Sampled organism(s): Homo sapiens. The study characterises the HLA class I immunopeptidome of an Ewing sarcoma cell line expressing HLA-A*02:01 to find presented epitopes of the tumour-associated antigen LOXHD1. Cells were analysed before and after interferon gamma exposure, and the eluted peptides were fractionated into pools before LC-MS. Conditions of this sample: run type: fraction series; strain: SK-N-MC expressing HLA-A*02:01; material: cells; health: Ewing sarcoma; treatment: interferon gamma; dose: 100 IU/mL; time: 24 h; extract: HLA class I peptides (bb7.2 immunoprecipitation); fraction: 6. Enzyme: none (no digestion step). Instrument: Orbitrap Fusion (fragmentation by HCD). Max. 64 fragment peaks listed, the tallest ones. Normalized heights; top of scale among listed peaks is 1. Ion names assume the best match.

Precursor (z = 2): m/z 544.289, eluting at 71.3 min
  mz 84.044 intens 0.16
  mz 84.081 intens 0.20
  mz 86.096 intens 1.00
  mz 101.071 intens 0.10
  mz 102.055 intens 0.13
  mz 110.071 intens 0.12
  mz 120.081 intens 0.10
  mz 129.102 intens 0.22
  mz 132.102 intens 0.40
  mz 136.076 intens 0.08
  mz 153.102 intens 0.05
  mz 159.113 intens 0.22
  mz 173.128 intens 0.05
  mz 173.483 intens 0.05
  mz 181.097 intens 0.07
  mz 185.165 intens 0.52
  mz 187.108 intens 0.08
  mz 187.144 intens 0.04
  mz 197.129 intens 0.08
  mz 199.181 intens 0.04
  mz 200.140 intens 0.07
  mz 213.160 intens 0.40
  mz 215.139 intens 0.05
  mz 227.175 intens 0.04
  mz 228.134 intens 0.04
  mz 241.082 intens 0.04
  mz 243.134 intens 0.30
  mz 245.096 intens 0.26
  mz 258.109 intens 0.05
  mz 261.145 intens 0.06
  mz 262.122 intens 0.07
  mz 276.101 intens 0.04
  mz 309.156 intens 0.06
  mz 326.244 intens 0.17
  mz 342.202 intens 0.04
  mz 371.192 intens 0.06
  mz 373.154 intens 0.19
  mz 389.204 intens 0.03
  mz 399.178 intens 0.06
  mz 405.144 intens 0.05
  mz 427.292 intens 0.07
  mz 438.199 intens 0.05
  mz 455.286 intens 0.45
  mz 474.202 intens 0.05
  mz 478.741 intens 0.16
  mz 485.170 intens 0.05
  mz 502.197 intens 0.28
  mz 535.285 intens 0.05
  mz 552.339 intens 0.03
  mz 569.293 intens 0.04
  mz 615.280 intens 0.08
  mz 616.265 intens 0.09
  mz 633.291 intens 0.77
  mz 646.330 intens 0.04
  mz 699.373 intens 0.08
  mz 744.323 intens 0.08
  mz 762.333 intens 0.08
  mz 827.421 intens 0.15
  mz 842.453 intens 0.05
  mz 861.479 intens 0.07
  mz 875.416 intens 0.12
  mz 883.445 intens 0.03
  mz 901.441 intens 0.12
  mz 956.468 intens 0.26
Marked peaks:
immonium L/I	86.096
y(5)	633.291
a(2)	185.165
b(4)	455.286
b(2)	213.160
y(1)	132.102
y(2)-H2O	243.134
int. EPM[+15.9949]Q	502.197
b(8)	956.468
int. PM[+15.9949]	245.096
int. PM[+15.9949]Q	373.154
b(3)	326.244
immonium E-H2O	84.044
immonium E	102.055
y(7)	875.416
immonium Q	101.071
y(5)-NH3	616.265
y(5)-H2O	615.280
y(6)-H2O	744.323
b(6)	699.373
y(6)	762.333
a(4)	427.292
y(2)	261.145
y(3)-H2O	371.192
int. QE	258.109
parent-H2O 2+	535.285
int. M[+15.9949]QE	405.144
y(5)-CH4SO	569.293
int. IL-CO	199.181
int. M[+15.9949]Q	276.101
int. IL	227.175
b(5)	552.339
y(3)	389.204
Potential peptides: {"VILEPM[+15.9949]QEL": "99%"}
Modifications: oxidation on M6
Formula: C48H82N10O16S
Monoisotopic mass: 1086.5631 Da
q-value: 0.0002
Residues whose order the peaks leave open: V1-I2